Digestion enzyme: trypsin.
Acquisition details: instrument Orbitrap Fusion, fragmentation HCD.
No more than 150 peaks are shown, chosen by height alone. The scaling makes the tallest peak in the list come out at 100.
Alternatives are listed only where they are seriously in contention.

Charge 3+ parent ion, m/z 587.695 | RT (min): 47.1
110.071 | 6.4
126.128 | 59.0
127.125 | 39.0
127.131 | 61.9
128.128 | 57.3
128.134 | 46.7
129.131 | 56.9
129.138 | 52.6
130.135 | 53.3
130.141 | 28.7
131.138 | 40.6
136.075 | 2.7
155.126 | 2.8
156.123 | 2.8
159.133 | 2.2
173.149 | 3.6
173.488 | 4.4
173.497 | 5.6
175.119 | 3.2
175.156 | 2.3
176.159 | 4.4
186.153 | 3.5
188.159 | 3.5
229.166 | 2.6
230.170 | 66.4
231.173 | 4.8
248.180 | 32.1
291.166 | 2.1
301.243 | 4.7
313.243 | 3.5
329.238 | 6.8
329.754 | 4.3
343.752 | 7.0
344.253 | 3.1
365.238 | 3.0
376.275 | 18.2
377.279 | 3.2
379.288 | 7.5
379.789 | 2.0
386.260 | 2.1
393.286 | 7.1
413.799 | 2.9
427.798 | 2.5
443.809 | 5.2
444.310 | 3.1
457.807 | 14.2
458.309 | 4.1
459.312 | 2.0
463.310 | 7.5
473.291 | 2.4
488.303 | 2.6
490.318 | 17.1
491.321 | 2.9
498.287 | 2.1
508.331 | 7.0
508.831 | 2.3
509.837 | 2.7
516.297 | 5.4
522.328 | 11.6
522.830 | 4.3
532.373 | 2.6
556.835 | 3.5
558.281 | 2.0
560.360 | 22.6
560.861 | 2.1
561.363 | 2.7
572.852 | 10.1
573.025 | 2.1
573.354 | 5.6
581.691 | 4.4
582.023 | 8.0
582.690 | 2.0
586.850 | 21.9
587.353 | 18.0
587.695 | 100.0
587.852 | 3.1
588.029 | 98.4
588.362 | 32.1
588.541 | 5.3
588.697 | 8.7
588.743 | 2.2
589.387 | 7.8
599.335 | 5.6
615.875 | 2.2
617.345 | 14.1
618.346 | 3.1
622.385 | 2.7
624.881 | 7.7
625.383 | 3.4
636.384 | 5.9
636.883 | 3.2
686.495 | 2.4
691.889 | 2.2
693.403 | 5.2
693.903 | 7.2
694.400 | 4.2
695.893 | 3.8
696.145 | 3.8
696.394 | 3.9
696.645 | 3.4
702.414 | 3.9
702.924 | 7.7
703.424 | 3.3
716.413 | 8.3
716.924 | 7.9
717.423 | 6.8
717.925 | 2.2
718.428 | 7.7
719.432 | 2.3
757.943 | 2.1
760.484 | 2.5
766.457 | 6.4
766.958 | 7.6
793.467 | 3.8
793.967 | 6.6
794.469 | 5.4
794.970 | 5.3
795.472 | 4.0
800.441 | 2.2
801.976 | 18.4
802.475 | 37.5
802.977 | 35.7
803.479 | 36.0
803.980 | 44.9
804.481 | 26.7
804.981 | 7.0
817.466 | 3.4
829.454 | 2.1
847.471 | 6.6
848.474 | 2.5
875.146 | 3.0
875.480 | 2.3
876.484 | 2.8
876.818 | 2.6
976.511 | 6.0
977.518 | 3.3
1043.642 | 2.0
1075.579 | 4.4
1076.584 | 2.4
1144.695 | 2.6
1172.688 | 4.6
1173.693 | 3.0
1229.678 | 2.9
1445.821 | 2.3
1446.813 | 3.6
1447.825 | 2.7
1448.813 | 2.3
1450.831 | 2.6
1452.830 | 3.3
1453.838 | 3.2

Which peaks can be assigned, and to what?
y1+ = 376.275 | y2+ = 490.318 | y3+ = 589.387 | y4+ = 718.428 | y5+ = 847.471 | y6+ = 976.511 | y7+ = 1075.579 | y8++ = 716.924 | b1+ = 329.238 | b2+ = 686.495 | b2++ = 343.752 | b3++ = 393.286 | b4++ = 457.807 | b5+ = 1043.642 | b5++ = 522.328 | b6+ = 1172.688 | b7++ = 636.384 | b8++ = 693.403 | y2-NH3+ = 473.291 | y5-H2O+ = 829.454 | a1+ = 301.243 | a6+ = 1144.695 | precursor-H2O+++ = 581.691 | precursor-NH3+++ = 582.023 | precursor+++ = 587.695 | intact tag = 230.170 | reporter ion = 126.128 | reporter ion = 127.125 | reporter ion = 127.131 | reporter ion = 128.128 | reporter ion = 128.134 | reporter ion = 129.131 | reporter ion = 129.138 | reporter ion = 130.135 | reporter ion = 130.141 | reporter ion = 131.138 | intact tag isotope = 231.173 | b2++ isotope = 344.253 | y1+ isotope = 377.279 | b4++ isotope = 458.309 | y2+ isotope = 491.321 | b5++ isotope = 522.830 | precursor+++ isotope = 588.029 | precursor+++ 2nd isotope = 588.362 | precursor+++ 3rd isotope = 588.697 | b7++ isotope = 636.883 | b8++ isotope = 693.903 | b8++ 2nd isotope = 694.400 | y8++ isotope = 717.423 | y8++ 2nd isotope = 717.925 | y4+ isotope = 719.432 | y5+ isotope = 848.474 | y6+ isotope = 977.518 | y7+ isotope = 1076.584 | b6+ isotope = 1173.693

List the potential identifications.
(tmt)-VK(tmt)VEEEVNK(tmt)
Match confidence: near certain